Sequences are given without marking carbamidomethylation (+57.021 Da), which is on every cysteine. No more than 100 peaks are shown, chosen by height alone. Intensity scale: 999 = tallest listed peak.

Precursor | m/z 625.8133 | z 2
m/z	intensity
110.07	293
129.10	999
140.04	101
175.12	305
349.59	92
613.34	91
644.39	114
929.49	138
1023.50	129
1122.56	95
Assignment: KEM(ox)SDWLVAR
Probability correct: 60%
Close rivals: none of these [40%]
Precursor neutral mass: 1249.612 Da
Interpreted peaks: y1+ +R 175.12 | y5+ 644.39

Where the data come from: Sample source (organism): Microbacterium sp. Conditions of this sample: strain: HG3. Digest: trypsin. For these measurements the instrument was Q Exactive HF.